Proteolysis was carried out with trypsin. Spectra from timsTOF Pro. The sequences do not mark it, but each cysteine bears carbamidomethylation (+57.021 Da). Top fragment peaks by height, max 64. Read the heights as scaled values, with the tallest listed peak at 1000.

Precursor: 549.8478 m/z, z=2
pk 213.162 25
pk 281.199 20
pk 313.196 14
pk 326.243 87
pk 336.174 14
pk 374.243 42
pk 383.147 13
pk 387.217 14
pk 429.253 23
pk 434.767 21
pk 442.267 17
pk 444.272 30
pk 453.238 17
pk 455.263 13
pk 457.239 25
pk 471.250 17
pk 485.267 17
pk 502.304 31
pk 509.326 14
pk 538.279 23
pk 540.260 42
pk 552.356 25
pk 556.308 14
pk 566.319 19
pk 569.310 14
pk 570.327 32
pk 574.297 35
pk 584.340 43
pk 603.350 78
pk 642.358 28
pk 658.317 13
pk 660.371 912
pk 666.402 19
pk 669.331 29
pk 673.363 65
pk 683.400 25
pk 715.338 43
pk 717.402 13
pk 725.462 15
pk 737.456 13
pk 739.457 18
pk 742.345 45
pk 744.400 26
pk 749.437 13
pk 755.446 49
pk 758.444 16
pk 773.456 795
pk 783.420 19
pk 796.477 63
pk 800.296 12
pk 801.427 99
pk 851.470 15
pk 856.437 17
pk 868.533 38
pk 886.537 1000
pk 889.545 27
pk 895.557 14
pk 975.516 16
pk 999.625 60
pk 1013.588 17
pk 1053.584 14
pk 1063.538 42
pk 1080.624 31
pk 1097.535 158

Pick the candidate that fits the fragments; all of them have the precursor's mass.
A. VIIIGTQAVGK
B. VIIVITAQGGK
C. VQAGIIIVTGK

Candidate A.

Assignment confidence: 99%
Peak identities: y4 = 374.243, y5 = 502.304, y6 = 603.350, y7 = 660.371, y8 = 773.456, y9 = 886.537, y10 = 999.625, b2 = 213.162, b3 = 326.243, b7 = 725.462, b9 = 895.557, y5-NH3 = 485.267, y7-H2O = 642.358, y8-H2O = 755.446, y9-H2O = 868.533, y9-H2O 2+ = 434.767